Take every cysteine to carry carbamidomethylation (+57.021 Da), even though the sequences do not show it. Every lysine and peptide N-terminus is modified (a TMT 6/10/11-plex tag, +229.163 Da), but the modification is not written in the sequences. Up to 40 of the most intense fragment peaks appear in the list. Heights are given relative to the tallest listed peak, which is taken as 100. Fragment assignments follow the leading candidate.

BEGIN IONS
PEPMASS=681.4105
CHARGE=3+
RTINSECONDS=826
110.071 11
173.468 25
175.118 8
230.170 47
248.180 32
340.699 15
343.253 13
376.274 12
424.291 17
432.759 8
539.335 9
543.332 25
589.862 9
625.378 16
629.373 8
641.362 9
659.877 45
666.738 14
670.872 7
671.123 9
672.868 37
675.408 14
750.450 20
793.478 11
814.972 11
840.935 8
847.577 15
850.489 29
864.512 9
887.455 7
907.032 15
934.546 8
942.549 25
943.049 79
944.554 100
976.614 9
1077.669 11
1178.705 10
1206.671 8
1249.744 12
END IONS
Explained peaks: 376.274 -> y1; 847.577 -> y4; 424.291 -> y4++; 976.614 -> y5; 1077.669 -> y6; 539.335 -> y6++; 1178.705 -> y7; 589.862 -> y7++; 1249.744 -> y8; 625.378 -> y8++; 750.450 -> y10++; 814.972 -> y11++; 850.489 -> y12++; 343.253 -> b1; 543.332 -> b3; 340.699 -> b4++; 793.478 -> b5; 864.512 -> b6; 432.759 -> b6++; 675.408 -> prec-H2O+++; 110.071 -> imm H; 230.170 -> whole tag
Possible identities:
* LAEHLATTEGGKK 99%
Modified residues: only the fixed ones | Chemical formula: C82[13C]12H159N20[15N]3O26 | Monoisotopic mass: 2041.2140 Da | Precursor error: -2.1 ppm | Cleavages seen: 10 of 12 | Protein: DUF1749-domain-containing protein (CTHT_0024570, G0S5F0) | Position in protein: 76-88 | Taxon: Chaetomium thermophilum | Precursor neutral mass: 2041.210 Da | Residues whose order the peaks leave open: G10-K12

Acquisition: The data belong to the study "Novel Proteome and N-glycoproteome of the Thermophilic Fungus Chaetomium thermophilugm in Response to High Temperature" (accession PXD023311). The analysed material came from Thermochaetoides thermophila. Experimental condition: strain: CGMCC 3.17990; material: mycelium; medium: CCM medium; time: 3 days growth; temperature: 30, 50 and 55 °C mixed in one TMT set; fraction: 7. Protein cleavage by trypsin. Tandem mass spectra were obtained on Q Exactive Plus by means of HCD fragmentation.